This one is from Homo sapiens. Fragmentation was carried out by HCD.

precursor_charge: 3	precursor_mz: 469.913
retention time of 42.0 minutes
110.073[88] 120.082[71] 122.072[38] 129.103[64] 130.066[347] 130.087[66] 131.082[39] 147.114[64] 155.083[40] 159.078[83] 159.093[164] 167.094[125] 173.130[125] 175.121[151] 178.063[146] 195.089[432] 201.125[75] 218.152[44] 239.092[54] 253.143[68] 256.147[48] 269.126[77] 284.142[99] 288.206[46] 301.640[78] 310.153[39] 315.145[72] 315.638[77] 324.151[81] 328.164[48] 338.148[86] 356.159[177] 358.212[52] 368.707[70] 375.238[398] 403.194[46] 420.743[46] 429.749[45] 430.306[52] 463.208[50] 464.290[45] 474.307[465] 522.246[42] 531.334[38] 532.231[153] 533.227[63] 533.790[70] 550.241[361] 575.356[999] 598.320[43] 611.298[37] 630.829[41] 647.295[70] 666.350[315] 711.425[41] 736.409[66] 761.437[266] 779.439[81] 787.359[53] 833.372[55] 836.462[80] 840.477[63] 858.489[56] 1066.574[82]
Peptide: GHPGNSPWTVSLR
ID confidence: 0.99
Formula: C62H94N20O18
Calculated mass: 1406.7055 Da
Intensity explained: 67%
Measured neutral mass: 1406.717 Da
Peak identities:
ion	m/z
imm H	110.073
int(PG)	155.083
imm W	159.093
a2	167.094
int(TV-CO)	173.130
y1	175.121
b2	195.089
int(TV)	201.125
int(PW-CO)	256.147
int(PGN)	269.126
int(PW)	284.142
y2	288.206
b7-H2O++	315.145
b7-NH3++	315.638
b7++	324.151
int(PGNS)	356.159
y3-NH3	358.212
y3	375.238
y7-H2O++	420.743
y7++	429.749
b5	463.208
y4	474.307
a6	522.246
b6-H2O	532.231
b6	550.241
y5	575.356
y11-H2O++	598.320
b7	647.295
y6	761.437
b8	833.372
y7-H2O	840.477
y7	858.489